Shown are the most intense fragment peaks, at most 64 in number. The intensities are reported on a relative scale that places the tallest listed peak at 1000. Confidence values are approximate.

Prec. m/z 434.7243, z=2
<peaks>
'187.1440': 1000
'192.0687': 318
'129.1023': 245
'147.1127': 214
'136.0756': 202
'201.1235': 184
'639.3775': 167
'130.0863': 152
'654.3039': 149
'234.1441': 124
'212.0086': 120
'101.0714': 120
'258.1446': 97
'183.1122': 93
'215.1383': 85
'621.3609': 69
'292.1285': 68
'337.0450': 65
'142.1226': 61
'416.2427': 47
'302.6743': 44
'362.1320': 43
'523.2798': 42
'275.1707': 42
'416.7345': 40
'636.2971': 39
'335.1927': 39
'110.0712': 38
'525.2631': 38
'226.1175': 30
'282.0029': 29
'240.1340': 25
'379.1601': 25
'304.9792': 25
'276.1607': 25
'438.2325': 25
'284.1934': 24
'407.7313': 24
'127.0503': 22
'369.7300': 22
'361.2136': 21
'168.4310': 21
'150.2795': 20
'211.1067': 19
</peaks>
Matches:
1. TIESYQK	high
PTMs: none | Error: +0.3 ppm | Explained intensity: 58% | Cleavages seen: 5 of 6 | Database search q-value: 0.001 | Source protein: Uncharacterized protein YojO (yojO, O31849) | Location: 383-389 | Observed mass: 867.434 Da
Interpreted peaks: 101.0714 (immonium Q) | 129.1023 (y(1)-H2O) | 130.0863 (y(1)-NH3) | 136.0756 (immonium Y) | 147.1127 (y(1)) | 187.1440 (a(2)) | 215.1383 (b(2)) | 258.1446 (y(2)-NH3) | 275.1707 (y(2)) | 292.1285 (int(YQ)) | 379.1601 (int(SYQ)) | 438.2325 (y(3)) | 525.2631 (y(4)) | 636.2971 (y(5)-H2O) | 654.3039 (y(5))

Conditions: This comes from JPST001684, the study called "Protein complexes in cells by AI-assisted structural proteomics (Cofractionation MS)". Sampled organism(s): Bacillus subtilis subsp. subtilis str. 168. Sample conditions: strain: 168. Digestion: trypsin. Which instrument? Q Exactive.